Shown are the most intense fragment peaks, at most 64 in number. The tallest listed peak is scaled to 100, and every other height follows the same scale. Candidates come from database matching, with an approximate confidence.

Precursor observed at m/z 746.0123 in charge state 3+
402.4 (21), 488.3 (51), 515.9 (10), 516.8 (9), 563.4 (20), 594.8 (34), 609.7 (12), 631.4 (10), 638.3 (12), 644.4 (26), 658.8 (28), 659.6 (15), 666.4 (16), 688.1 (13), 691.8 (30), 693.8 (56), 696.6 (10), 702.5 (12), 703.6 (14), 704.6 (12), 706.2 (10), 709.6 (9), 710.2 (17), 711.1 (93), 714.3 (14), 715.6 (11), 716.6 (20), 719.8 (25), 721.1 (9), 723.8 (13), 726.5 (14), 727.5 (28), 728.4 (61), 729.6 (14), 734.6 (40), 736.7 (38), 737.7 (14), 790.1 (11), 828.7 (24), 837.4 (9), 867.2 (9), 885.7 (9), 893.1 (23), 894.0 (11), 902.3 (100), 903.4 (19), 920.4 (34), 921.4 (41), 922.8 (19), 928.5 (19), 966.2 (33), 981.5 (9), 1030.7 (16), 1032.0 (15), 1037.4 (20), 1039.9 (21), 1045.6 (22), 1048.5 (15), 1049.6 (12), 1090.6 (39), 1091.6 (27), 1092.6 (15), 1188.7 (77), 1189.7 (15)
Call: GTFKEQNDKPYC[+57.0215]QSC[+57.0215]FVK
Posterior probability: 0.99
Close rivals: -
Molecular formula: C97H146N26O31S2; Precursor error: +2.8 ppm; Intensity explained: 33%; Bonds covered: 11 of 17; Protein match: Paxillin (Pxn, Q8VI36); Position in protein: 571-588; Species: Mus musculus; Neutral mass: 2235.015 Da; Residues the ladder does not order: G1-T2, Q6-N7, C12-C15, F16-V17
Marked peaks: 928.5 [y7], 1091.6 [y8], 1188.7 [y9], 594.8 [y9(2+)], 716.6 [y11(2+)], 837.4 [y13(2+)], 902.3 [y14(2+)], 966.2 [y15(2+)], 1039.9 [y16(2+)], 563.4 [b5], 920.4 [b8], 922.8 [b15(2+)], 1045.6 [b17(2+)], 790.1 [b13-18(2+)], 1030.7 [b9-18 or y16-18(2+)], 1092.6 [y8 isotope], 1189.7 [y9 isotope]

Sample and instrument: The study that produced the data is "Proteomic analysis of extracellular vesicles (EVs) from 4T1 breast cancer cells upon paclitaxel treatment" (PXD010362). The sample was obtained from Mus musculus. The sample: strain: 4T1; material: extracellular vesicles; treatment: vehicle (cremophor); time: 72 h; medium: EV-depleted medium with 5% FBS. Spectra from LTQ Orbitrap Elite. Fragment masses are of low resolution, good to about 0.5 m/z.